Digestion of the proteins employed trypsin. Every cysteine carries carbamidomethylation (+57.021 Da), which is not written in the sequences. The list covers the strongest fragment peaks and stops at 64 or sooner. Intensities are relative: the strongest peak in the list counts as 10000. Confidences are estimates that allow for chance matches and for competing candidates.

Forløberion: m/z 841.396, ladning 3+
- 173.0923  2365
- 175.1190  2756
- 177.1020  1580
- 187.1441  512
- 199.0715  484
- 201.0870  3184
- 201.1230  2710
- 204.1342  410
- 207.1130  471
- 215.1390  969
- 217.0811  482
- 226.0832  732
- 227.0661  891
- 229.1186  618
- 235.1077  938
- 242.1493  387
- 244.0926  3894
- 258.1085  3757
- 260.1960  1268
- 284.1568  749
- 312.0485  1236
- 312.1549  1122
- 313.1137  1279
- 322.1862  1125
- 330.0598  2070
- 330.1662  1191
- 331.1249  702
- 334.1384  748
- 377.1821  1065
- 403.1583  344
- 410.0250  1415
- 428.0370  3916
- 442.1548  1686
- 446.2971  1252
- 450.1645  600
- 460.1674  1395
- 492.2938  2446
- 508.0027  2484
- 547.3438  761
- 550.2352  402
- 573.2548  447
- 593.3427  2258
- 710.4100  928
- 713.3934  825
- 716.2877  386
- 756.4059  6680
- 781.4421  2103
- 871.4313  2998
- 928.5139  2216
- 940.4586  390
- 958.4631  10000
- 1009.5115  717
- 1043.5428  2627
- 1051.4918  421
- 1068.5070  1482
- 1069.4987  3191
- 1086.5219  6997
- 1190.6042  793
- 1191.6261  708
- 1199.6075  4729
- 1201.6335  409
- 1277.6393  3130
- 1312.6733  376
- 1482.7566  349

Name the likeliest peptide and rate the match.
DQSEIGNYDSTLLQSDYTGLFR
Chance of being right: 99%

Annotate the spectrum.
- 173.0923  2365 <none>
- 175.1190  2756 <y1>
- 177.1020  1580 <none>
- 187.1441  512 <internal-TL-CO>
- 199.0715  484 <internal-SE-H2O>
- 201.0870  3184 <none>
- 201.1230  2710 <none>
- 204.1342  410 <none>
- 207.1130  471 <none>
- 215.1390  969 <internal-TL>
- 217.0811  482 <internal-SE>
- 226.0832  732 <b2-H2O>
- 227.0661  891 <b2-NH3>
- 229.1186  618 <none>
- 235.1077  938 <none>
- 242.1493  387 <internal-LQ>
- 244.0926  3894 <b2>
- 258.1085  3757 <none>
- 260.1960  1268 <none>
- 284.1568  749 <none>
- 312.0485  1236 <none>
- 312.1549  1122 <internal-SEI-H2O>
- 313.1137  1279 <b3-H2O>
- 322.1862  1125 <y2>
- 330.0598  2070 <none>
- 330.1662  1191 <internal-SEI>
- 331.1249  702 <b3>
- 334.1384  748 <none>
- 377.1821  1065 <none>
- 403.1583  344 <none>
- 410.0250  1415 <none>
- 428.0370  3916 <none>
- 442.1548  1686 <b4-H2O>
- 446.2971  1252 <none>
- 450.1645  600 <internal-GNYD>
- 460.1674  1395 <b4>
- 492.2938  2446 <y4>
- 508.0027  2484 <none>
- 547.3438  761 <none>
- 550.2352  402 <none>
- 573.2548  447 <b5>
- 593.3427  2258 <y5>
- 710.4100  928 <none>
- 713.3934  825 <none>
- 716.2877  386 <none>
- 756.4059  6680 <y6>
- 781.4421  2103 <none>
- 871.4313  2998 <y7>
- 928.5139  2216 <none>
- 940.4586  390 <y8-H2O>
- 958.4631  10000 <y8>
- 1009.5115  717 <none>
- 1043.5428  2627 <none>
- 1051.4918  421 <none>
- 1068.5070  1482 <y9-H2O>
- 1069.4987  3191 <y9-NH3>
- 1086.5219  6997 <y9>
- 1190.6042  793 <none>
- 1191.6261  708 <none>
- 1199.6075  4729 <y10>
- 1201.6335  409 <none>
- 1277.6393  3130 <none>
- 1312.6733  376 <none>
- 1482.7566  349 <y13-H2O>

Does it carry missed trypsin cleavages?
No site was missed.

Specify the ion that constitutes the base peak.
The peak at m/z 958.4631 is assigned to y8, which represents the last 8 residues (SDYTGLFR), charge 1+.

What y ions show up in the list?
y1, y2, y4, y5, y6, y7, y8, y9 and y10.

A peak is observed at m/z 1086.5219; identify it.
Ion: y9. m/z: 1086.5219. Corresponds to the last 9 residues (QSDYTGLFR), charge 1+.